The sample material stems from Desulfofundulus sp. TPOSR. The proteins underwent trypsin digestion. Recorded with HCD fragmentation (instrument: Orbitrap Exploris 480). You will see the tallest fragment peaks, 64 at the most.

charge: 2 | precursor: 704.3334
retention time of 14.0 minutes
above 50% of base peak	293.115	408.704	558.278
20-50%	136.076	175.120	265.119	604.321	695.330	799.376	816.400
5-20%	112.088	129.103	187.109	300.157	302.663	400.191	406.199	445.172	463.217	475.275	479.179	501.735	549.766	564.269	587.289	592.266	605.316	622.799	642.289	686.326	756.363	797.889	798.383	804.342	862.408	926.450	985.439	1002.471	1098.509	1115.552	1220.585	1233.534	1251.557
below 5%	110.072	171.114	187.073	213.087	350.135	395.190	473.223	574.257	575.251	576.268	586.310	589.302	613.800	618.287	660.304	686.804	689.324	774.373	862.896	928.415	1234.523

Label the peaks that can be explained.
112.088 = imm. R-17; 136.076 = imm. Y; 171.114 = internal-LG; 175.120 = y1; 187.073 = internal-GE; 213.087 = internal-PD; 265.119 = a2; 293.115 = b2; 300.157 = internal-ELG; 400.191 = y7-17^2; 406.199 = b3; 408.704 = y7^2; 463.217 = b4; 473.223 = y8^2; 475.275 = y4; 501.735 = y9^2; 549.766 = y10-17^2; 558.278 = y10^2; 564.269 = a5; 574.257 = b5-18; 586.310 = y5-18; 587.289 = y5-17; 592.266 = b5; 604.321 = y5; 613.800 = y11-18^2; 622.799 = y11^2; 642.289 = internal-PDESGR; 689.324 = b6; 695.330 = parent-18^2; 798.383 = y7-18; 799.376 = y7-17; 804.342 = b7; 816.400 = y7; 928.415 = y8-17; 985.439 = y9-17; 1002.471 = y9; 1098.509 = y10-17; 1115.552 = y10; 1233.534 = b11

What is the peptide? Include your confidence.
{"YELGEPDESGRR": 0.99}

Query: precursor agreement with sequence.
Taking 704.3286 as the calculated m/z, the error equals +6.8 ppm.

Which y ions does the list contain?
y1, y4, y5, y7, y8, y9, y10 and y11.